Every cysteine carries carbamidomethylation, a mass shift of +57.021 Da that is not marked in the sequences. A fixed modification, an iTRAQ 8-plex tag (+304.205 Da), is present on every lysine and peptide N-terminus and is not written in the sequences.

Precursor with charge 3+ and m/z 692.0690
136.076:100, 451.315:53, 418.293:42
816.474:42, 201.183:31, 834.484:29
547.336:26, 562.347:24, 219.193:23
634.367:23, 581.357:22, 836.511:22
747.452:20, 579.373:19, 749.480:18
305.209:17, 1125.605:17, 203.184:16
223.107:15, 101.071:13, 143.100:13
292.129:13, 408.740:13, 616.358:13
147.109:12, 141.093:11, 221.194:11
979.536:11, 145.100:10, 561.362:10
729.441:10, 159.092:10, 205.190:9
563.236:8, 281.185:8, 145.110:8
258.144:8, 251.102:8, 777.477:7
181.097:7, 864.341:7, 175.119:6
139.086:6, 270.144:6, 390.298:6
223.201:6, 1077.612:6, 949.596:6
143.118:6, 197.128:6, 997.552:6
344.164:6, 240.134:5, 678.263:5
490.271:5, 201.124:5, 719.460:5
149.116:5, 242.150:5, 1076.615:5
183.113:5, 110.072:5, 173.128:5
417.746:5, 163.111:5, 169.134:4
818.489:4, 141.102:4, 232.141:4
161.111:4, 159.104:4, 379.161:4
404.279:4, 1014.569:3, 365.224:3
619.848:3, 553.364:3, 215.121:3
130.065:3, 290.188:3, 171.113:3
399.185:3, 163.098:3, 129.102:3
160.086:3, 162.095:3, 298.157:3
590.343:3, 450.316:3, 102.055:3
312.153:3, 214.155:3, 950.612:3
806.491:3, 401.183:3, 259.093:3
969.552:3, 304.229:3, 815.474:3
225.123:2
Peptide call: LESLSYQLSGLQK [confident, 99%]
Mods: only the fixed ones; Theoretical neutral mass: 2073.1931 Da; Bond coverage: 11 of 12; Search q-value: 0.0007; Organism: Homo sapiens; Observed mass: 2073.185 Da
What each peak is: {"immonium Q": 101.07, "immonium E": 102.06, "immonium Y": 136.08, "internal-GL-CO": 143.12, "internal-GL": 171.11, "internal-SL-CO": 173.13, "internal-SL-H2O": 183.11, "internal-SL": 201.12, "internal-QL-CO": 214.16, "internal-SY-CO": 223.11, "internal-LSG-H2O": 240.13, "internal-QL": 242.15, "internal-SY": 251.10, "internal-LSG": 258.14, "y2^2": 290.19, "internal-YQ": 292.13, "intact tag": 305.21, "internal-SYQ": 379.16, "a1": 390.30, "b1": 418.29, "y1": 451.32, "b2": 547.34, "y2-H2O": 561.36, "y2-NH3": 562.35, "y2": 579.37, "b3-H2O": 616.36, "b3": 634.37, "a4": 719.46, "b4-H2O": 729.44, "b4": 747.45, "y4": 749.48, "a5": 806.49, "b5-H2O": 816.47, "b5": 834.48, "y5": 836.51, "y6": 949.60, "a6": 969.55, "b6-H2O": 979.54, "b6": 997.55, "b7": 1125.61}
Likely also present: IYPVLGTYWDNCNR (3+, m/z 692.35): y1 175.12, y4 563.24, b2 581.36, y5 678.26, b4 777.48, y6 864.34

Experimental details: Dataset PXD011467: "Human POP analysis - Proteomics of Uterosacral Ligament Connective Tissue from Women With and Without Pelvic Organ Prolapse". Derived from Homo sapiens. Conditions of this sample: material: uterosacral ligament connective tissue. Protease used: trypsin. The mass spectrometer was Q Exactive.